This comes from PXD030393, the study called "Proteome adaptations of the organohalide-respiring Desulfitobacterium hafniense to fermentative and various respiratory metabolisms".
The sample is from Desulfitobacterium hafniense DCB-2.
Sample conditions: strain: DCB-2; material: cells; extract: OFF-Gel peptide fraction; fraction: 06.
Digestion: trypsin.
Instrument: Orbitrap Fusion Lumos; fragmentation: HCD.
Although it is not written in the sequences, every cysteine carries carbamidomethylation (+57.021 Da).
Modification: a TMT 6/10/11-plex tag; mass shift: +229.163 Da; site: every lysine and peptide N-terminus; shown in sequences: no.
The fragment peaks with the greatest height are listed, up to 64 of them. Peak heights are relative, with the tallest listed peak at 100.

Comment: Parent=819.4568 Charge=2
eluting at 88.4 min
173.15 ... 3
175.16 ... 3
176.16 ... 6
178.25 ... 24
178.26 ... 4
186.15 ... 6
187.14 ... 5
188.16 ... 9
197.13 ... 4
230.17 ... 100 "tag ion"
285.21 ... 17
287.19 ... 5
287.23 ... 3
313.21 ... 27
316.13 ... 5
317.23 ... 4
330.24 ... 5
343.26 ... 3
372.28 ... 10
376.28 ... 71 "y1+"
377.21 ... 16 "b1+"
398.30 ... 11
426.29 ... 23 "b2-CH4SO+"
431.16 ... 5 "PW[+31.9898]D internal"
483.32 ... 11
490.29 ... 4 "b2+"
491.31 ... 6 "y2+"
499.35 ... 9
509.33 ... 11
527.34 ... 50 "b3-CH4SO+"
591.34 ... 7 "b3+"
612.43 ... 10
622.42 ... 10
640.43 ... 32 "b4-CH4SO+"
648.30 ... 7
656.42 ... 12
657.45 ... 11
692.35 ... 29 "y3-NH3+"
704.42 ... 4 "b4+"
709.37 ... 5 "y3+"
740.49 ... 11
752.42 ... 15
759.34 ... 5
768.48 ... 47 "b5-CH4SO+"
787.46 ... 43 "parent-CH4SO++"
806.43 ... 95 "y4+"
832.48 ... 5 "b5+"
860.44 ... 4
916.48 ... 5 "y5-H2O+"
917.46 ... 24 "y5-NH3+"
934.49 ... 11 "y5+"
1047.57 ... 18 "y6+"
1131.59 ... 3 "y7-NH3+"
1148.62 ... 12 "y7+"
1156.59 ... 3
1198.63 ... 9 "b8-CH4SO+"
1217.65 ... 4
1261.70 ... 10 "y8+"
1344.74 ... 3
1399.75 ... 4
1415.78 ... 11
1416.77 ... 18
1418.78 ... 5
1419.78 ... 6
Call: M[+15.9949]LTIQPW[+31.9898]DK [90%]
Modifications: oxidation on M1 and dioxidation on W7 | Theoretical neutral mass: 1636.8900 Da | Mass error: +5.5 ppm | Explained intensity: 66% | Backbone bonds with an ion: 8 of 8 | Protein: Ribosome-recycling factor (frr, B8FRG2) | Organism: Desulfitobacterium hafniense | Precursor neutral mass: 1636.899 Da | Stretches of unproven order: none